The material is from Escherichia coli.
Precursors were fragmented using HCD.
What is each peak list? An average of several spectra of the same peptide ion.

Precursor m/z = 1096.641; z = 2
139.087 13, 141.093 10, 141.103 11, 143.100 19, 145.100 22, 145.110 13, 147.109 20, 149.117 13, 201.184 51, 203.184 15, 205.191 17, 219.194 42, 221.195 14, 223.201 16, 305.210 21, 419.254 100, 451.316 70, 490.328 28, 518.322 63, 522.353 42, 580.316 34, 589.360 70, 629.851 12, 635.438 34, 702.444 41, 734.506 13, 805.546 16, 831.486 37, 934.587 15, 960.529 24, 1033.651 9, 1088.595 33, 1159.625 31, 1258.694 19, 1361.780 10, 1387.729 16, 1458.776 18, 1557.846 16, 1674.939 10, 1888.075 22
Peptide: (+304.21)-NVALEEQAVEAVLAK(+304.21)
Match probability: 0.99
PTMs: an iTRAQ 8-plex tag on the N-terminus and an iTRAQ 8-plex tag on K15; Molecular formula: C83[13C]14H166N24[15N]2O30; Theoretical neutral mass: 2191.2674 Da; Cleavages seen: 14 of 14; Residues the ladder does not order: none
Fragment matches: 305.210 (intact tag); 419.254 (b_1); 451.316 (y_1); 490.328 (a_2); 518.322 (b_2); 522.353 (y_2); 589.360 (b_3); 635.438 (y_3); 702.444 (b_4); 734.506 (y_4); 805.546 (y_5); 831.486 (b_5); 934.587 (y_6); 960.529 (b_6); 1033.651 (y_7); 1088.595 (b_7); 1159.625 (b_8); 1258.694 (b_9); 1361.780 (y_10); 1387.729 (b_10); 1458.776 (b_11); 1557.846 (b_12); 1674.939 (y_13)